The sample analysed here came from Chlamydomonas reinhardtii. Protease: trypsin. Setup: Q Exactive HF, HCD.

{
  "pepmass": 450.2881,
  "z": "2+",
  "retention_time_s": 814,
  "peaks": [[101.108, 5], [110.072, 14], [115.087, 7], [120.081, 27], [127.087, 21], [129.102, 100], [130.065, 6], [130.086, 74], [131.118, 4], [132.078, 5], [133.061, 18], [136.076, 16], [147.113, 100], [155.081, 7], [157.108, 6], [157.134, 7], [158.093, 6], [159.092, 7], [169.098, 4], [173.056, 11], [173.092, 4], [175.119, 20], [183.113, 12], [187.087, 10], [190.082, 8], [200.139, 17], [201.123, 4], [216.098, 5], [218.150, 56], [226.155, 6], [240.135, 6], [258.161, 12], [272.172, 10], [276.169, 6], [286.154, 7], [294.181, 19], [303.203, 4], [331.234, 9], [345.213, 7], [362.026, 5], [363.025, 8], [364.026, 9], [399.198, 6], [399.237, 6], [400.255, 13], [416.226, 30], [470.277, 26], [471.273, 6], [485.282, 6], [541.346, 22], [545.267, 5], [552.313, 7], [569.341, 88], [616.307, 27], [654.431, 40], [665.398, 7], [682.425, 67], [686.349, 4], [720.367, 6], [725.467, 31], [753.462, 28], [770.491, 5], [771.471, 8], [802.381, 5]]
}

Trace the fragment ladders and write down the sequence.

The neutral mass is 898.562 Da for the 2+ precursor at m/z 450.2881.

y-ion ladder, read starting at the C-terminus, from H2O plus a proton (19.018):
y1 147.113: +128.095 = K
y2 218.150: +71.037 = A
y3 331.234: +113.084 = L/I
Subtract the last y ion from the whole peptide (MH+): 568.33 = an unresolved gap

b-ion series, N-terminus onward, starting at 1.007 (a proton):
b ion 399.237: +398.230 = an unresolved gap
b ion 470.277: +71.040 = A
b ion 569.341: +99.064 = V
b ion 682.425: +113.084 = L/I
b ion 753.462: +71.037 = A
Subtract the last b ion from the whole peptide (MH+, less water): 128.10 = K

Result: [gap 398.230]AVLAK, incomplete where a mass is shown. I and L are not distinguished.

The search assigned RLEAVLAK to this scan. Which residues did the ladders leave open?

398.230 Da is RLE, whose residues add up to 398.228.
The peptide's calculated mass is 898.560 Da.

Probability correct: 0.99
Peak identities: y(1)-H2O (129.10); y(1) (147.11); b(5) (569.34); y(1)-NH3 (130.09); b(6) (682.43); y(2) (218.15); a(6) (654.43); a(7) (725.47); b(7) (753.46); b(4) (470.28); a(5) (541.35); y(2)-H2O (200.14); y(3) (331.23); b(6)-NH3 (665.40); b(5)-NH3 (552.31); b(5)-H2O^2 (276.17); b(3) (399.24); Imm-K (101.11); y(2)-NH3 (201.12)